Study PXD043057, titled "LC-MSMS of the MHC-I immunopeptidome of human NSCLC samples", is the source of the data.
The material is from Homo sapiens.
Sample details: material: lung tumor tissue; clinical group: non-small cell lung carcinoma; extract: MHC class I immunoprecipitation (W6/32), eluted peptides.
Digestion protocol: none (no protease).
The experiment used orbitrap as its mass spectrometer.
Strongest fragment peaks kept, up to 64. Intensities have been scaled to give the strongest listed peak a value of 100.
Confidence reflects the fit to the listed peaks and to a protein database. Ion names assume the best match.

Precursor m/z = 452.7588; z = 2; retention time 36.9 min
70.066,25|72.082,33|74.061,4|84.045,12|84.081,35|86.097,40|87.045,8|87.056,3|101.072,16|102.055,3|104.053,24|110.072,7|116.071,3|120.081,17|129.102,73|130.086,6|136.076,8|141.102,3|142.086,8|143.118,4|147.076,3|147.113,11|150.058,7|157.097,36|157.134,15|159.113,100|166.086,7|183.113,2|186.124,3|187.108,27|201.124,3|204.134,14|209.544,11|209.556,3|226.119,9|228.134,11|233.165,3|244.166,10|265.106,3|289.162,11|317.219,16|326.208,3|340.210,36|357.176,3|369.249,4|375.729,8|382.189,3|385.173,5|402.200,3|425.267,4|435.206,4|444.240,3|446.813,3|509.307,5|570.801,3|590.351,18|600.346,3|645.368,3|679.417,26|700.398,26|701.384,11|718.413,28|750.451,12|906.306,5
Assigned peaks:
a2: 159.113
y1-H2O: 129.102
immonium L/I: 86.097
immonium K-NH3: 84.081
immonium V: 72.082
y7: 718.413
b2: 187.108
y7-H2O: 700.398
y6: 590.351
immonium Q: 101.072
y3: 317.219
y2: 204.134
immonium Q-NH3: 84.045
y1: 147.113
b7: 701.384
y1-NH3: 130.086
b4-NH3: 385.173
y2-H2O: 186.124
b4: 402.200
Possible peptides:
#1 SVQSSVLGK (prob. 99%)
Calculated mass: 903.5025 Da | Mass error: +0.6 ppm | Intensity explained: 56% | Bond coverage: 6 of 8